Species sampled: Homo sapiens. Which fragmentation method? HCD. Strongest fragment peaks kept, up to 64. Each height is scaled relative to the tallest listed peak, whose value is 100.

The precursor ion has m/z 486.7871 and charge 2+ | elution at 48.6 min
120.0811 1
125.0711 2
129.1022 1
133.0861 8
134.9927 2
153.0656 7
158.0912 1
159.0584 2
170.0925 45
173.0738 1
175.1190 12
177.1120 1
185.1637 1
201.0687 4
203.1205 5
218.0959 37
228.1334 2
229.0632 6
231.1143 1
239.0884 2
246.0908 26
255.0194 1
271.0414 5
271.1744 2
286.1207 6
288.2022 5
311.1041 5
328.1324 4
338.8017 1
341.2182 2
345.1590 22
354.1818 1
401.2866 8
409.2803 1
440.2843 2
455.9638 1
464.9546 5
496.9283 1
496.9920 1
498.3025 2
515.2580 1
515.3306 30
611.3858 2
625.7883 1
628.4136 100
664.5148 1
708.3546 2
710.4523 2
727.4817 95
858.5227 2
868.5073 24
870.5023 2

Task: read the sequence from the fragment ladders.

Precursor m/z 486.7871 at 2+ works out to 971.560 Da neutral mass.

y ions, from the C-terminus, starting at water plus a proton (19.018):
y1 175.1190: +156.1012 = R
y2 288.2022: +113.0832 = L/I
y3 401.2866: +113.0844 = L/I
y4 515.3306: +114.0440 = N
y5 628.4136: +113.0830 = L/I
y6 727.4817: +99.0681 = V
y7 858.5227: +131.0410 = M
Difference between MH+ and the last y ion: 114.04 = N

We read the b series from the N-terminus, starting from a proton (1.007):
b2 246.0908: +245.0835 = a gap that may be M + N (this step gives no order)
b3 345.1590: +99.0682 = V

So the match is NMVLNLLR, and its mass works out to 971.559 Da. Telling L from I takes more than these masses.

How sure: 99%
Explained peaks: 175.1190 (y1 +R); 288.2022 (y2 +L); 401.2866 (y3 +L); 515.3306 (y4 +N); 628.4136 (y5 +L); 727.4817 (y6 +V); 858.5227 (y7 +M); 246.0908 (b2 +NM); 345.1590 (b3 +V); 158.0912 (y1-NH3); 271.1744 (y2-NH3); 498.3025 (y4-NH3); 611.3858 (y5-NH3); 710.4523 (y6-NH3); 229.0632 (b2-NH3); 328.1324 (b3-NH3); 218.0959 (a2); 203.1205 (MV-CO internal); 228.1334 (LN internal); 231.1143 (MV internal); 341.2182 (LNL internal); 440.2843 (VLNL internal)